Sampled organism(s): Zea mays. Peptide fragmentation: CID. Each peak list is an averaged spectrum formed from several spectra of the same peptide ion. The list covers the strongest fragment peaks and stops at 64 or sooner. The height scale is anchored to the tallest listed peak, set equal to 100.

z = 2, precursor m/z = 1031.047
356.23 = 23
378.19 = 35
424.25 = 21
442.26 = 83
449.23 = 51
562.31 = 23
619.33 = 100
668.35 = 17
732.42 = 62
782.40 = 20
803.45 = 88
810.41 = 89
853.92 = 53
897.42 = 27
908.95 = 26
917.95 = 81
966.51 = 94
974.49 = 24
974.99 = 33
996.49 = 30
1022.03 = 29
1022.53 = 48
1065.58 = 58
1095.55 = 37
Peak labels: 378.19 [y4]; 449.23 [y5 +A]; 562.31 [y6 +L]; 619.33 [y7 +G]; 732.42 [y8 +L]; 803.45 [y9 +A]; 966.51 [y10 +Y]; 1065.58 [y11 +V]; 810.41 [y16 2+]; 853.92 [y17 2+ +S]; 917.95 [y18 2+ +Q]; 974.49 [y19 2+ +L]; 442.26 [b4]; 668.35 [b6 +PE]; 782.40 [b7 +N]; 897.42 [b8 +D]; 996.49 [b9 +V]; 1095.55 [b10 +V]; 908.95 [y18-H2O 2+]; 424.25 [b4-H2O]; 1022.03 [prec-H2O 2+]; 1022.53 [prec-NH3 2+]; 974.99 [y19 2+ M+1]
Leading candidate: ILQSPENDVVYALGLAGSSK - almost certain
Molecular formula: C91H149N23O31
Matched intensity: 98%
Bond coverage: 15 of 19
Order not shown by the fragments: P5-E6, G17-K20